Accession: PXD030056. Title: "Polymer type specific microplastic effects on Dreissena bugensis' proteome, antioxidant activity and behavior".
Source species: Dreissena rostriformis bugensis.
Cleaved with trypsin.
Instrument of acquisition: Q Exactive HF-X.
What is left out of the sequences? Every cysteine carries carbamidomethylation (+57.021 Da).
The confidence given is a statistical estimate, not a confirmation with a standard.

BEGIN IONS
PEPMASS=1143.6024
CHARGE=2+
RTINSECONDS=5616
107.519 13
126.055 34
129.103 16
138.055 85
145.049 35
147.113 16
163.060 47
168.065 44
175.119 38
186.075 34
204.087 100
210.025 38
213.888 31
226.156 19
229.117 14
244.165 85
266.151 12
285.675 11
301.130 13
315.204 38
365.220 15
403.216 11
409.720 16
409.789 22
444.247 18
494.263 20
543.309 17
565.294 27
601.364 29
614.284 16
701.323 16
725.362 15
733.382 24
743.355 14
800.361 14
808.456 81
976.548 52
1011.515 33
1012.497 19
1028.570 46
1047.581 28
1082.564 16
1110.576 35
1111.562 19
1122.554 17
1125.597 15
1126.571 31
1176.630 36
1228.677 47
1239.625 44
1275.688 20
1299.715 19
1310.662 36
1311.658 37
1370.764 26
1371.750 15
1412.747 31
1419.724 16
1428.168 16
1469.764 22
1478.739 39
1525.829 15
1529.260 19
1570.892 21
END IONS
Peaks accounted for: y1 = 147.113, y2 = 244.165, y3 = 315.204, y4 = 444.247, y5 = 543.309, y8 = 808.456, y10 = 976.548, y11 = 1047.581, y12 = 1176.630, y13 = 1275.688, y14 = 1412.747, y15 = 1525.829, b4 = 403.216, b10 = 1011.515, b11 = 1110.576, b12 = 1239.625, b13 = 1310.662, b15 = 1478.739, y1-H2O = 129.103, y2-H2O = 226.156, b8-H2O = 743.355, internal PAP = 266.151, internal PPAV = 365.220, internal PPAVE = 494.263, internal PPAVEA = 565.294, b13 13C = 1311.658
Peptide matches:
  STLTSDGVLHVEAPAPPAVEAPK	confident
Error: -0.0 ppm; Cleavages seen: 13 of 22; From protein: SHSP domain-containing protein (DPMN_089062, A0A9D4KV85)